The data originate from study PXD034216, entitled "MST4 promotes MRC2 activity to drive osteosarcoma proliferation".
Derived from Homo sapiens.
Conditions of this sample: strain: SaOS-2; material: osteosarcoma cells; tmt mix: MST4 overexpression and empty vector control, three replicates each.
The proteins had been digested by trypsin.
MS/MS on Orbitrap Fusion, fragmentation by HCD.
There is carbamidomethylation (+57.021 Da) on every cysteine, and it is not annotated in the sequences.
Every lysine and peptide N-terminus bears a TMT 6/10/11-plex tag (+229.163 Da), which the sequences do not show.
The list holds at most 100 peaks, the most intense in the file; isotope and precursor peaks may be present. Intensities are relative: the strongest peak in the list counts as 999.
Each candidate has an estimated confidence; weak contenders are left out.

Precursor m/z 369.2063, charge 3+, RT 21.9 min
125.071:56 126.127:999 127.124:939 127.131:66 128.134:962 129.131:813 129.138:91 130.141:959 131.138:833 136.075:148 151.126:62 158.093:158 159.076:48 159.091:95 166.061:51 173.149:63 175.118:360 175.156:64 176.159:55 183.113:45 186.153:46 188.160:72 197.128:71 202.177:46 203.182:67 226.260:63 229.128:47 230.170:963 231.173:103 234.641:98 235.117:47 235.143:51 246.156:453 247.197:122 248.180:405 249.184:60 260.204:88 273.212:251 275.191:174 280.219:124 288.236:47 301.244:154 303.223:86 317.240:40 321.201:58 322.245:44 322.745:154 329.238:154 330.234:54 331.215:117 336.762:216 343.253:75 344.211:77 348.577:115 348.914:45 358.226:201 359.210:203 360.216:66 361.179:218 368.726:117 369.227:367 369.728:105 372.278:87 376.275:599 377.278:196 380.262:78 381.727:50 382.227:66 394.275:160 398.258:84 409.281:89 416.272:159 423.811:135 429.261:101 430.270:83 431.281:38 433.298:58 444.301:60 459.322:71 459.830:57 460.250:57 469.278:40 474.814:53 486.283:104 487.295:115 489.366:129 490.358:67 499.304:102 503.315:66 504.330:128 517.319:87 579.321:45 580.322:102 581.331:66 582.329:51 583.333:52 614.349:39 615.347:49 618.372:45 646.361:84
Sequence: VSTEVDAR
Reliability: 0.99
Modified residues: only the fixed ones; Chemical formula: C43[13C]4H81N12[15N]O17; Mass error: -0.7 ppm; Bonds covered: 7 of 7; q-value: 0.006; From protein: Transaldolase (TALDO1, P37837); Protein positions: 103-110; Species: Homo sapiens; Order not fixed by the main ion series: none
Interpreted peaks: 126.127 = reporter ion | 230.170 = intact tag | 128.134 = reporter ion | 130.141 = reporter ion | 127.124 = reporter ion | 131.138 = reporter ion | 129.131 = reporter ion | 246.156 = y2 | 175.118 = y1 | 361.179 = y3 | 416.272 = b2 | 158.093 = y1-NH3 | 329.238 = b1 | 301.244 = a1 | 231.173 = intact tag iso1 | 499.304 = b3-H2O | 129.138 = reporter ion | 517.319 = b3 | 646.361 = b4 | 398.258 = b2-H2O | 127.131 = reporter ion | 460.250 = y4 | 229.128 = y2-NH3